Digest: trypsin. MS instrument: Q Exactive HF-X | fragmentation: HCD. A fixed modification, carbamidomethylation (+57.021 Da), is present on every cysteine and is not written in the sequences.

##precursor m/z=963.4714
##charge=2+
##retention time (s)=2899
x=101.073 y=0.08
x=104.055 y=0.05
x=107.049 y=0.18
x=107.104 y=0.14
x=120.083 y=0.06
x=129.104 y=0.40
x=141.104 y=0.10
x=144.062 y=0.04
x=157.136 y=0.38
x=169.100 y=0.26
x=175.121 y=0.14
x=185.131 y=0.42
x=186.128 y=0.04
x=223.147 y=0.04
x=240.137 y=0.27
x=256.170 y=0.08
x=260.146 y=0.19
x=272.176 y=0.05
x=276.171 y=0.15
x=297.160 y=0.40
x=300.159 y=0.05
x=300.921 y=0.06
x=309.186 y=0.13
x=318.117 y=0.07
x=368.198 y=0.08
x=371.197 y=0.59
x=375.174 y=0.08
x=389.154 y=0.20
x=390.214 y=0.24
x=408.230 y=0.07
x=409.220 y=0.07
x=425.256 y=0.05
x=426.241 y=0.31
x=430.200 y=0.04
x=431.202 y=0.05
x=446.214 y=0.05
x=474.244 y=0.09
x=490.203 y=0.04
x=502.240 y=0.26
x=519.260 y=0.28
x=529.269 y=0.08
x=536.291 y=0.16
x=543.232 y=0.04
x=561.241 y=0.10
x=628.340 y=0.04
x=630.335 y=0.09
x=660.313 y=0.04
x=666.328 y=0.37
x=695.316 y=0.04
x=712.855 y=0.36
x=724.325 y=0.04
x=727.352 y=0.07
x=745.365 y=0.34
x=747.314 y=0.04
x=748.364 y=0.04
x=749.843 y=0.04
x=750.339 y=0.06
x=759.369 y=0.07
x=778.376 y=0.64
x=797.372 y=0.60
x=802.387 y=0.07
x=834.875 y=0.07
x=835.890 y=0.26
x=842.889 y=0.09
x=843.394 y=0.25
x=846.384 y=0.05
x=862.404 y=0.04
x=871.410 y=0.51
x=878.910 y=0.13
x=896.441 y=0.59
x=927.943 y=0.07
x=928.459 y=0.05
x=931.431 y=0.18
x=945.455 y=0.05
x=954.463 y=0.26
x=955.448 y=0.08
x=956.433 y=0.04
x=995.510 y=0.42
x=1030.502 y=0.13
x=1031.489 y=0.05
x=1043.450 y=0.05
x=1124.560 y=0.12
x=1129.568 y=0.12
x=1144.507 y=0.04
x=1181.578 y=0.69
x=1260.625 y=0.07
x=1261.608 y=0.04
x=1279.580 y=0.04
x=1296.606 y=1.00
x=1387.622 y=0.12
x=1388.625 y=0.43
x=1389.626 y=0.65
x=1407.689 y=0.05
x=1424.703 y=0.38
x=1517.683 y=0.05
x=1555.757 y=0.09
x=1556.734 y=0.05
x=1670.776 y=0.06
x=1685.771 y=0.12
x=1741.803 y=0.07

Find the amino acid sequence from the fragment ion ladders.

Precursor record: m/z 963.4714 | charge 2+ | neutral mass 1924.928 Da.

y-ion ladder, read starting at the C-terminus, from H2O plus a proton (19.018):
y1 175.121: +156.103 = R
y2 276.171: +101.050 = T
y3 390.214: +114.043 = N
y4 519.260: +129.046 = E
y5 666.328: +147.068 = F
y6 797.372: +131.044 = M
y7 896.441: +99.069 = V
y8 995.510: +99.069 = V
y9 1124.560: +129.050 = E
y10 1181.578: +57.018 = G
y11 1296.606: +115.028 = D
y12 1424.703: +128.097 = K
y13 1555.757: +131.054 = M
y14 1670.776: +115.019 = D
y15 1741.803: +71.027 = A
Mass difference, last y ion to MH+: 184.13 = a gap consistent with A + L/I

b-ion series, N-terminus onward, starting at 1.007 (a proton):
b2 185.131: +184.124 = a gap consistent with A + L/I
b3 256.170: +71.039 = A
b4 371.197: +115.027 = D
b5 502.240: +131.043 = M
b6 630.335: +128.095 = K
b7 745.365: +115.030 = D
b8 802.387: +57.022 = G
b9 931.431: +129.044 = E
b10 1030.502: +99.071 = V
b11 1129.568: +99.066 = V
b13 1407.689: +278.121 = a gap consistent with F + M

So far the sequence reads (184.124 Da)ADMKDGEVVMFENTR, with masses in place of the unread parts.

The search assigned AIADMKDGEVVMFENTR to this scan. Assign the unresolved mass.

184.124 Da is AI, whose residues add up to 184.121.
Peptide mass: 1924.902 Da (calculated).

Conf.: 0.99
Ions assigned:
1296.606 y11
1181.578 y10
778.376 y13++
797.372 y6
371.197 b4
896.441 y7
871.410 y15++
995.510 y8
185.131 b2
1424.703 y12
157.136 a2
666.328 y5
712.855 y12++
745.365 b7
519.260 y4
835.890 y14++
954.463 parent-H2O++
502.240 b5
390.214 y3
260.146 int. MK
931.431 b9
276.171 y2
175.121 y1
1030.502 b10
1129.568 b11
1124.560 y9
474.244 a5
630.335 b6
1555.757 y13
256.170 b3
375.174 int. DMK
318.117 int. ADM
1741.803 y15
727.352 b7-H2O
802.387 b8
120.083 immonium F
1670.776 y14
1407.689 b13
431.202 int. IADM
446.214 int. ADMK
104.055 immonium M
300.159 int. IAD
862.404 y15-H2O++
490.203 int. DMKD
1279.580 y11-NH3
430.200 int. KDGE